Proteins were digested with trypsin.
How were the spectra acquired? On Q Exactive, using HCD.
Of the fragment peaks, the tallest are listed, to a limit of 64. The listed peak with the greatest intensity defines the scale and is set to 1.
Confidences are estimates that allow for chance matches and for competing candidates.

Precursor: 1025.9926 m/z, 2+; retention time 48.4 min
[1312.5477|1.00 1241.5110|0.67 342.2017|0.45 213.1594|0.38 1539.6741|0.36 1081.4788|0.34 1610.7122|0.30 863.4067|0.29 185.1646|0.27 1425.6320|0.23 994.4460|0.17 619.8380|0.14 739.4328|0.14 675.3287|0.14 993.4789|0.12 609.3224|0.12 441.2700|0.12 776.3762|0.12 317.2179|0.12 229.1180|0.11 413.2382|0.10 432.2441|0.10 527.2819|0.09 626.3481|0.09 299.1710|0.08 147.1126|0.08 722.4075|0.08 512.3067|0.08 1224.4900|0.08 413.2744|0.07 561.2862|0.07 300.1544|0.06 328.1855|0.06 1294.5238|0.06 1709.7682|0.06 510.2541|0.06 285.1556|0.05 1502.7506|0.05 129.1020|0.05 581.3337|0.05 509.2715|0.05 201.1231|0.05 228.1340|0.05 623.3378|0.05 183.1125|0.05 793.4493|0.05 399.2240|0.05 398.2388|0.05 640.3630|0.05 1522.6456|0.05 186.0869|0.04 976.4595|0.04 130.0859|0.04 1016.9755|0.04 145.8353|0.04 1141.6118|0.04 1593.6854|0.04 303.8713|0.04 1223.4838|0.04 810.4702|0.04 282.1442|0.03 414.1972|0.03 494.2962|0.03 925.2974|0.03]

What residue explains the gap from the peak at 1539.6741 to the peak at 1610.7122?
It works out to 71.0381, which fits alanine (A) (residue mass 71.0371).

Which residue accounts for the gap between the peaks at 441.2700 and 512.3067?
That is a gap of 71.0367, so it matches alanine (A) (residue mass 71.0371).

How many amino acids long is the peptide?
Residues: 19.

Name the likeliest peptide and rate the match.
LVEVANLAC[+57.0215]SMSTNEDGIK
Estimated confidence: 99%
Not ruled out: none in contention

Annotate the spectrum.
ion	m/z
y1	147.1126
y3	317.2179
y4	432.2441
y5	561.2862
y6	675.3287
y7	776.3762
y8	863.4067
y9	994.4460
y10	1081.4788
y11	1241.5110
y12	1312.5477
y13	1425.6320
y14	1539.6741
y15	1610.7122
y16	1709.7682
b2	213.1594
b3	342.2017
b4	441.2700
b5	512.3067
b6	626.3481
b7	739.4328
b8	810.4702
y1-H2O	129.1020
y1-NH3	130.0859
y11-NH3	1224.4900
y14-NH3	1522.6456
y15-NH3	1593.6854
b5-H2O	494.2962
b6-NH3	609.3224
b7-NH3	722.4075
b8-NH3	793.4493
a2	185.1646
a4	413.2744
AN internal	186.0869
VE-CO internal	201.1231
NL internal	228.1340
VE internal	229.1180
EVA-H2O internal	282.1442
VAN internal	285.1556
ANL internal	299.1710
EVA internal	300.1544
VEV internal	328.1855
VANL internal	398.2388
VEVA internal	399.2240
EVAN internal	414.1972

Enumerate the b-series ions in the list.
b2, b3, b4, b5, b6, b7 and b8.

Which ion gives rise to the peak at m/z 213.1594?
Peak at m/z 213.1594, assigned b2: the first 2 residues (LV), charge 1+.

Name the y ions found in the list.
y1, y3, y4, y5, y6, y7, y8, y9, y10, y11, y12, y13, y14, y15 and y16.

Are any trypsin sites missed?
None were missed.